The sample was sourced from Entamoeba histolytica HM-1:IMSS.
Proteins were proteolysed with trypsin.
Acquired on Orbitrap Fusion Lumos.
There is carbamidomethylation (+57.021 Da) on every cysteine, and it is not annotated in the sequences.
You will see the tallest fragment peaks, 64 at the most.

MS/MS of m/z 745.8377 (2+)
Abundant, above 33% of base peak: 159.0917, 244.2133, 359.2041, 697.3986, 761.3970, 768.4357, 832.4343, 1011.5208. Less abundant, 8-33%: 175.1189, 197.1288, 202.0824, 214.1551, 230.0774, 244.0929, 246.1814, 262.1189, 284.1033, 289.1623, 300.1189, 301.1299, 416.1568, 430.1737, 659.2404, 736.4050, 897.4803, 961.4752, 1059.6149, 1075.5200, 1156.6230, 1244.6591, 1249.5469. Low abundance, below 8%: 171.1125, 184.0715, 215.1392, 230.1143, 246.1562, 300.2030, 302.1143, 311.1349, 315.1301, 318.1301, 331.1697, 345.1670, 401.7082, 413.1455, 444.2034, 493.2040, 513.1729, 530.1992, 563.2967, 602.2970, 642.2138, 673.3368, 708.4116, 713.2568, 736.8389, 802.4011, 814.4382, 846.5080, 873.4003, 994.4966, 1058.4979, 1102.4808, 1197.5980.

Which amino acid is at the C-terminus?
Arginine, symbol R.

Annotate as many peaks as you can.
y(1): 175.1189
y(2): 246.1562
y(5): 563.2967
y(7): 761.3970
y(8): 832.4343
y(9): 961.4752
y(10): 1075.5200
b(2): 230.0774
b(3): 416.1568
b(4): 530.1992
b(5): 659.2404
y(7)-CH4SO: 697.3986
y(8)-CH4SO: 768.4357
y(9)-CH4SO: 897.4803
y(10)-CH4SO: 1011.5208
y(10)-NH3: 1058.4979
y(11)-CH4SO: 1197.5980
b(4)-NH3: 513.1729
b(5)-NH3: 642.2138
b(6)-NH3: 713.2568
a(2): 202.0824
prec-H2O^2: 736.8389
internal NE: 244.0929
internal WN: 301.1299
internal DW: 302.1143
internal NEA: 315.1301
internal WNE: 430.1737
imm(W): 159.0917

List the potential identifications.
NDWNEAPTGM(+15.99)LAR [99%]

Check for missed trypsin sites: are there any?
Zero missed sites.